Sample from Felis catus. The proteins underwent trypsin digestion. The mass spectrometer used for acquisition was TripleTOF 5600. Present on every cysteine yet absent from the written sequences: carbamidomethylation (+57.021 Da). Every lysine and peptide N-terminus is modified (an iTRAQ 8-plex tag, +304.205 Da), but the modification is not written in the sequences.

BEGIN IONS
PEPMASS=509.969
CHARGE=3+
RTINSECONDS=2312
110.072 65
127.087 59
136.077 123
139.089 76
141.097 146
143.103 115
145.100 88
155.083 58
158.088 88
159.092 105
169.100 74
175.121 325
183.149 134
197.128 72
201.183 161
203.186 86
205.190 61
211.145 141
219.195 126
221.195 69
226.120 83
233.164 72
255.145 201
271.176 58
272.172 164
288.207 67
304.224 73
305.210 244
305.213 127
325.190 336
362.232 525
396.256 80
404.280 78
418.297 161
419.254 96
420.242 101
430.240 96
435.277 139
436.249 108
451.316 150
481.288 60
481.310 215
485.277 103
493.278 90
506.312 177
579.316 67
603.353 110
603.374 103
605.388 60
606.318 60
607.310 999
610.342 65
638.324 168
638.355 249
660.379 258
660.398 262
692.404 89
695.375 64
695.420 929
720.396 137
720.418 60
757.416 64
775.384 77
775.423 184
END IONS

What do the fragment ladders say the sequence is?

A neutral mass of 1526.885 Da follows from the precursor at m/z 509.969 with charge 3+.

y series, reading in from the C-terminus, initial value water plus a proton (19.018):
y1 175.121: +156.103 = R
y2 272.172: +97.051 = P
y4 485.277: +213.105 = a mass that would fit G + R, or N + V
y6 695.420: +210.143 = a mass that would fit L/I + P
How far from the last y ion to MH+? 832.47 = an open gap

We read the b series from the N-terminus, starting from a proton (1.007):
b1 436.249: +435.242 = M with the terminal +304.21
b2 493.278: +57.029 = G
b3 607.310: +114.032 = N
b4 720.396: +113.086 = L/I

b 720.396 plus y 695.420 differs from the neutral mass plus two protons by 113.08 = L/I

These singly charged ions give only part of the sequence: MGNLL[gap 210.143][gap 213.105]PR. L is written for L/I.

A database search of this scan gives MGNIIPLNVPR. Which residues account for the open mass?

PL accounts for the 210.143 gap (calc. 210.137).
NV accounts for the 213.105 gap (calc. 213.111).
Its calculated mass is 1526.891 Da, and the precursor gives 1526.885.

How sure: 99%
Peak labels:
607.31 → b3
695.42 → y6
175.12 → y1
255.15 → y2-NH3
272.17 → y2
720.40 → b4
305.21 → tag ion
436.25 → b1
485.28 → y4
493.28 → b2
692.40 → a4
579.32 → a3